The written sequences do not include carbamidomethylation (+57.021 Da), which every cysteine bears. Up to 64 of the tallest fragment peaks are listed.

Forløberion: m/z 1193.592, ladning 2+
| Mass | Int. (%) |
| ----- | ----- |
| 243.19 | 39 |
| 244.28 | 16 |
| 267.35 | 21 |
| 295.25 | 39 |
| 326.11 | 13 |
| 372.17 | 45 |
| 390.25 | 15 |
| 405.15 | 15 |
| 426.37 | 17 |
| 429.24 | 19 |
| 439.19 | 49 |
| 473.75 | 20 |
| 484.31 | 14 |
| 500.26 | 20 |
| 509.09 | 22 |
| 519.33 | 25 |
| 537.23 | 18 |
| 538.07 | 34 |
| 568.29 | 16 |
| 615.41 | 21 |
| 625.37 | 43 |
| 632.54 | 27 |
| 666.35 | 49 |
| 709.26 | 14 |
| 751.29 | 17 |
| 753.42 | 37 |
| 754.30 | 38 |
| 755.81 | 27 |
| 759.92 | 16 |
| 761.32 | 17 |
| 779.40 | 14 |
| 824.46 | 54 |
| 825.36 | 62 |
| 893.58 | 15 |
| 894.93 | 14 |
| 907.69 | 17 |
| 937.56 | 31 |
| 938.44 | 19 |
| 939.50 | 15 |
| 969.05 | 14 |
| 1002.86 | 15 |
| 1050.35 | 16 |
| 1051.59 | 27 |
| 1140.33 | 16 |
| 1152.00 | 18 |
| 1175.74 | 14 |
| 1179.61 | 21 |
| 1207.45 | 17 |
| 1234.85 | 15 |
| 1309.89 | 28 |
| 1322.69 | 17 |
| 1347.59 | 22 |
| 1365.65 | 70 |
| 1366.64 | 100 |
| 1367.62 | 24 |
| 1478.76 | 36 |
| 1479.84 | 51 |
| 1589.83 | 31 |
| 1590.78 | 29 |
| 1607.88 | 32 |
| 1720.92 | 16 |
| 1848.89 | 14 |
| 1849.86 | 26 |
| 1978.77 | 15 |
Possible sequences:
  FFLEEIQLGEELLAQ[Deamidated]GEYEK	0.60
  FFLEEIQLGEELLAQGEYEK as its M+1 isotope	0.20
  FFLEEIQ[Deamidated]LGEELLAQGEYEK	0.10
Taxon: Homo sapiens
Fragment annotation (top candidate): 267.35 a2, 295.25 b2, 390.25 b3-H2O, 439.19 y3, 519.33 b4-H2O, 537.23 b4, 568.29 y4, 625.37 y5, 666.35 b5, 754.30 y6, 761.32 b6-H2O, 779.40 b6, 825.36 y7, 907.69 b7, 1051.59 y9, 1309.89 y11, 1366.64 y12, 1367.62 y12 iso1, 1479.84 y13, 1607.88 y14, 1720.92 y15, 1849.86 y16, 1978.77 y17

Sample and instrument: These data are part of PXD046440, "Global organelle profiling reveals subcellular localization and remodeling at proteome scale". Species in the dataset: Homo sapiens and Human coronavirus OC43. The study maps the subcellular location of human proteins by immuno-capture of organelles and subcellular structures from HEK293 cells carrying CRISPR-introduced endogenous tags, followed by mass spectrometry. It also profiles how protein localization changes after infection with coronavirus OC43. A centrifugation-based nuclear/organelle/cytosol fractionation complements the immunoprecipitations. The sample: strain: HEK293; material: cells. The peptides result from digestion with trypsin. Measured on Orbitrap Fusion Lumos (HCD). MS2 resolution: low (0.5 m/z tolerance).